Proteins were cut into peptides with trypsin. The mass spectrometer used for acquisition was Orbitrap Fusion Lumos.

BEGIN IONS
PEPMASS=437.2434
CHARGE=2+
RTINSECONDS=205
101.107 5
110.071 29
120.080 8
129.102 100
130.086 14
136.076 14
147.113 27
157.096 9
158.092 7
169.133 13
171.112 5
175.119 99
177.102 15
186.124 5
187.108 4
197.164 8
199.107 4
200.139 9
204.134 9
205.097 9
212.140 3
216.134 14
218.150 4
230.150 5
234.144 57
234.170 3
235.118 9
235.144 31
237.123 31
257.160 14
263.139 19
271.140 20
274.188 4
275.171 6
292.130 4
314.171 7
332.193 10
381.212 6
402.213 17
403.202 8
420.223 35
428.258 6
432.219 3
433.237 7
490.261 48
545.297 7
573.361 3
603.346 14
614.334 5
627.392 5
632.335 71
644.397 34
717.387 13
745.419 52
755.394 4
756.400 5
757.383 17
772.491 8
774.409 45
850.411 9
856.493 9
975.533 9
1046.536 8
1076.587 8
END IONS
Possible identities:
* VGNAALNSK, 0.98
Mods: none | Chemical formula: C36H64N12O13 | Monoisotopic mass: 872.4716 Da | Matched intensity: 31% | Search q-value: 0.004 | Measured neutral mass: 872.472 Da | Order not shown by the fragments: A4-N7
Fragment matches:
101.107: K immonium
129.102: a2
130.086: y1-NH3
147.113: y1
157.096: b2
216.134: y2-H2O
234.144: y2
271.140: b3
603.346: y6
717.387: y7
756.400: y8-H2O
757.383: y8-NH3
774.409: y8